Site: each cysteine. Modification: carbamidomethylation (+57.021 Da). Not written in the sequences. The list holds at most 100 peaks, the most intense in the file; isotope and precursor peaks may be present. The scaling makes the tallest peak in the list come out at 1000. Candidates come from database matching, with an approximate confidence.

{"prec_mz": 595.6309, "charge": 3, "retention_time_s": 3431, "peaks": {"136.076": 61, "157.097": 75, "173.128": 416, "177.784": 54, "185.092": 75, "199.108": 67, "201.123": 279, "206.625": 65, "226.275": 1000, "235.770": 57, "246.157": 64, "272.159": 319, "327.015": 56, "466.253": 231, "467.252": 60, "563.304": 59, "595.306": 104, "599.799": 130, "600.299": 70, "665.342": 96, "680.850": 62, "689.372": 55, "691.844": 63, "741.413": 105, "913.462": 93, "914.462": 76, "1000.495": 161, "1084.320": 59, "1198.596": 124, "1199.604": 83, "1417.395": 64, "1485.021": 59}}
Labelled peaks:
| m/z | ion |
|---|---|
| 466.253 | y4 |
| 665.342 | y6 |
| 913.462 | y8 |
| 1000.495 | y9 |
| 1198.596 | y11 |
| 599.799 | y11(2+) |
| 691.844 | y13(2+) |
| 201.123 | b2 |
| 272.159 | b3 |
| 173.128 | a2 |
| 157.097 | int. PS-CO |
| 185.092 | int. PS |
| 199.108 | int. PT |
| 467.252 | y4 M+1 |
| 600.299 | y11(2+) M+1 |
| 914.462 | y8 M+1 |
| 1199.604 | y11 M+1 |
Candidate: TVAMPSPTSTFAQPHGR
Estimated confidence: almost certain, 99%
Runners-up: n/a
Molecular formula: C77H121N23O24S
Monoisotopic mass: 1783.8676 Da
Mass error: +1.9 ppm
Source protein: Phosphoserine aminotransferase (CHLRE_07g331550v5, A8IH03)
Position in protein: 32-48
Organism: Chlamydomonas reinhardtii
Measured neutral mass: 1783.871 Da
Termini: one end was not made by the enzyme
Residues whose order the peaks leave open: T1-V2, P5-S6, P7-T8, T10-F11, A12-Q13, P14-R17

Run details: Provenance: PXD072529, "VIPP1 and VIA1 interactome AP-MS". Species in the dataset: Synechocystis sp. PCC 6803 and Chlamydomonas reinhardtii. The sample: extract: co-immunoprecipitation eluate, in-gel trypsin digest. Protease used: trypsin. Fragmented using HCD.